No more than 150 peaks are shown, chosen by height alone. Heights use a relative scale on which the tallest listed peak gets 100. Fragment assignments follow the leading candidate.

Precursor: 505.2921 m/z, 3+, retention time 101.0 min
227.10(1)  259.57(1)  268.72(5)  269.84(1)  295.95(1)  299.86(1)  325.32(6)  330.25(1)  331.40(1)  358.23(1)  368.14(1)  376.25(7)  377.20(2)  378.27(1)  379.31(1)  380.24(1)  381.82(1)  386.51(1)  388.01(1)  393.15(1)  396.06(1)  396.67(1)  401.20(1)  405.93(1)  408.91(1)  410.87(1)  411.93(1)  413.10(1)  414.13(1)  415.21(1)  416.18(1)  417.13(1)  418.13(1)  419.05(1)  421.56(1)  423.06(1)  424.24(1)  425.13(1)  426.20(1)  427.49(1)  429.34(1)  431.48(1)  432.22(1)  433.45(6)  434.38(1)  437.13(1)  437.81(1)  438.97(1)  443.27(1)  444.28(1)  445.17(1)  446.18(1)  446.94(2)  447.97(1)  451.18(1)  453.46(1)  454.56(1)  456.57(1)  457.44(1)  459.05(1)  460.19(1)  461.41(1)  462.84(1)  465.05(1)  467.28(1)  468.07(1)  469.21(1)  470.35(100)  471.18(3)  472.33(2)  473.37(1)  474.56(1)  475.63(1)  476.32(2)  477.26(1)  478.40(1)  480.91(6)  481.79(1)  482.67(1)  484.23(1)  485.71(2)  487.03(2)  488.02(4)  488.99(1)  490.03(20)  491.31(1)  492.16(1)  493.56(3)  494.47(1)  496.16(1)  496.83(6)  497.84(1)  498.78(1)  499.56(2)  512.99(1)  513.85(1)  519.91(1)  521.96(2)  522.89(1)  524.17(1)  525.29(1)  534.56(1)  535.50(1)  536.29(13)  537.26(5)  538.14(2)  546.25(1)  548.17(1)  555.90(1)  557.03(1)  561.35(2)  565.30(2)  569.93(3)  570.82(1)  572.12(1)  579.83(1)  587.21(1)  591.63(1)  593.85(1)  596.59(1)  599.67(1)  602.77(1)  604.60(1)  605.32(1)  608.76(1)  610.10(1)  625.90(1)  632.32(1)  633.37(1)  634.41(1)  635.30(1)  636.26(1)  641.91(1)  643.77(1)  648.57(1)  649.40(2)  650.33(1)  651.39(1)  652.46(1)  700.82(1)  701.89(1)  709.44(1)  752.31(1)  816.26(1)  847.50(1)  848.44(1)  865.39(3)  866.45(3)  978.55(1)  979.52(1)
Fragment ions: 376.25 (y1); 536.29 (y2); 268.72 (y2++); 325.32 (y3++); 496.83 (y6++); 865.39 (b8); 433.45 (b8++); 490.03 (b9++); 569.93 (b10++); 377.20 (y1 13C); 537.26 (y2 13C)
Candidate peptides:
1. ASHLLETLLC(+57.02)K(+229.16), probability 99%
Monoisotopic mass: 1512.8537 Da
Mass error: +0.5 ppm
Matched intensity: 26%
Cleavages seen: 4 of 10
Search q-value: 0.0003
Precursor neutral mass: 1512.854 Da

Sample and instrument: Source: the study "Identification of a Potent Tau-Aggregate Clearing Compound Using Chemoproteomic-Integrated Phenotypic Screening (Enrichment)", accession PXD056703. Biological source: Homo sapiens. For digestion, trypsin was used. Measured on Orbitrap Fusion Lumos (CID). The fragment scans are low resolution (about ±0.5 m/z).